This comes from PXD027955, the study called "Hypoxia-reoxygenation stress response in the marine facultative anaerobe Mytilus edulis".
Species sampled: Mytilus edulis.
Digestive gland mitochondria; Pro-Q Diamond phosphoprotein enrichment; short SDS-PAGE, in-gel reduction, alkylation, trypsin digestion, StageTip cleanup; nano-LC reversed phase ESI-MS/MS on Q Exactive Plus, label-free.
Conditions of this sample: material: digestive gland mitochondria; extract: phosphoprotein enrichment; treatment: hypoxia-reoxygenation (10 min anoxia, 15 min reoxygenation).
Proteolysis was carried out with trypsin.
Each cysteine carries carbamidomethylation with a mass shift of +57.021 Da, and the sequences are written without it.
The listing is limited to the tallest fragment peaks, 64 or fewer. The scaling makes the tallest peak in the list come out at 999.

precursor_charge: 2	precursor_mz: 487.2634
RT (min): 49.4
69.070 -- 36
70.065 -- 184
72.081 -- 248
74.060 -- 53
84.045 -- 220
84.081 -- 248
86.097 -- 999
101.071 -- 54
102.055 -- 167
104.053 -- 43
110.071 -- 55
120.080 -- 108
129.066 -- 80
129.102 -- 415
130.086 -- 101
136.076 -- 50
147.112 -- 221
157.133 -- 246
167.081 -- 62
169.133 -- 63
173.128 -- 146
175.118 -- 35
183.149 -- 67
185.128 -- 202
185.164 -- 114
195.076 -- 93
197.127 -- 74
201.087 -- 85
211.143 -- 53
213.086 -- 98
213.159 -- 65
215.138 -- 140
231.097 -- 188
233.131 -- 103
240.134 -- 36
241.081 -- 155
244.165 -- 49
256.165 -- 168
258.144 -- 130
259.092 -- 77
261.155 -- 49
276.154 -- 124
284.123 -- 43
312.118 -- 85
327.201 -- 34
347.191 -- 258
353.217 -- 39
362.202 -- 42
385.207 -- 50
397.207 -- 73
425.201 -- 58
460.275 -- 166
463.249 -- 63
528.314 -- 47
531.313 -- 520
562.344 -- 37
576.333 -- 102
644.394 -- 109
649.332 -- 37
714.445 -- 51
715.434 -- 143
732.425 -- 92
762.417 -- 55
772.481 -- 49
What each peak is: 84.045 is imm E-H2O, 84.081 is imm K-NH3, 86.097 is imm L/I, 102.055 is a1, 129.102 is y1-H2O, 130.086 is y1-NH3, 147.112 is y1, 157.133 is internal AI-CO, 185.128 is internal AI, 201.087 is internal EA, 231.097 is a2, 241.081 is b2-H2O, 256.165 is internal AIA, 258.144 is y2-H2O, 259.092 is b2, 276.154 is y2, 312.118 is b3-H2O, 347.191 is y3, 385.207 is internal EAIA, 425.201 is b4-H2O, 460.275 is y4, 531.313 is y5, 644.394 is y6, 715.434 is y7
Shortlist:
#1 EEAIALAEK (99%)
Chemical formula: C42H72N10O16 | Theoretical neutral mass: 972.5128 Da | Explained intensity: 64% | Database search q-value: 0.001 | From protein: EEF2 (MEDL_35982, A0A8S3SWV3) | Location: 272-280 | Taxon: Mytilus edulis | Residues whose order the peaks leave open: none